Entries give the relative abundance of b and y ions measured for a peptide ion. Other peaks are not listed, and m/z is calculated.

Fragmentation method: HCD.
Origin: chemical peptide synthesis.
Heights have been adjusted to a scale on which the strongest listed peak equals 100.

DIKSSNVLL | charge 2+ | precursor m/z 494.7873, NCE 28
132.102 = 30 y1
229.118 = 5 b2
245.186 = 40 y2
323.164 = 6 b6++
357.213 = 2 b3
372.698 = 8 b7++
429.240 = 2 b8++
444.245 = 2 b4
531.277 = 1 b5
645.320 = 55 b6
744.389 = 100 b7
760.456 = 9 y7
857.473 = 11 b8

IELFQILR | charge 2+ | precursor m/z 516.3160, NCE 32
175.119 = 10 y1
243.134 = 66 b2
288.203 = 7 y2
338.711 = 3 y5++
356.218 = 8 b3
401.287 = 10 y3
529.346 = 29 y4
676.414 = 54 y5
789.498 = 100 y6
918.541 = 40 y7

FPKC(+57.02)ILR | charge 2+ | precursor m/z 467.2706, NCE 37
175.119 = 38 y1
245.128 = 7 b2
288.203 = 6 y2
345.210 = 19 y5++
393.736 = 58 y6++
401.287 = 15 y3
561.318 = 100 y4
689.413 = 67 y5
786.465 = 27 y6

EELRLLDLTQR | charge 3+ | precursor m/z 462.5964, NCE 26
175.119 = 7 y1
202.616 = 3 y3++
259.092 = 2 b2
259.158 = 5 y4++
303.178 = 17 y2
404.225 = 63 y3
435.240 = 2 b7++
507.806 = 16 y8++
517.309 = 39 y4
528.278 = 2 b4
564.348 = 36 y9++
628.870 = 9 y10++
632.336 = 100 y5
641.362 = 5 b5
745.420 = 7 y6
754.446 = 2 b6
858.504 = 2 y7
869.473 = 7 b7

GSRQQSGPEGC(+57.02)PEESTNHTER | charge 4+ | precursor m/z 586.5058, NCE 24
175.119 = 1 y1
279.143 = 2 b5++
301.162 = 2 b3
322.659 = 6 b6++
328.659 = 2 y5++
351.170 = 11 b7++
399.696 = 5 b8++
400.514 = 15 y10+++
405.209 = 2 y3
422.699 = 2 y7++
429.220 = 3 b4
453.858 = 4 y11+++
464.218 = 15 b9++
487.220 = 3 y8++
492.728 = 8 b10++
548.230 = 73 y14+++
551.742 = 2 y9++
557.279 = 10 b5
567.237 = 26 y15+++
572.744 = 17 b11++
596.248 = 6 y16+++
600.268 = 100 y10++
644.311 = 13 b6
656.311 = 2 y5
680.283 = 13 y11++
701.333 = 34 b7
708.794 = 40 y12++
733.654 = 2 y19+++
773.315 = 10 y13++
821.842 = 32 y14++
844.391 = 2 y7
850.352 = 12 y15++
893.868 = 4 y16++
927.428 = 2 b9
973.433 = 2 y8
984.449 = 2 b10
1144.480 = 2 b11
1199.529 = 3 y10

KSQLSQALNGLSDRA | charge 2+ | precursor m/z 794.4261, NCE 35
216.134 = 13 b2
246.156 = 58 y2
344.193 = 13 b3
361.183 = 5 y3
448.215 = 19 y4
457.277 = 11 b4
544.309 = 6 b5
561.299 = 5 y5
618.321 = 34 y6
672.367 = 5 b6
732.363 = 41 y7
743.405 = 4 b7
749.902 = 6 b14++
845.448 = 48 y8
856.489 = 5 b8
916.485 = 57 y9
970.532 = 3 b9
1044.543 = 39 y10
1131.575 = 100 y11
1244.659 = 31 y12
1372.718 = 7 y13
1459.750 = 12 y14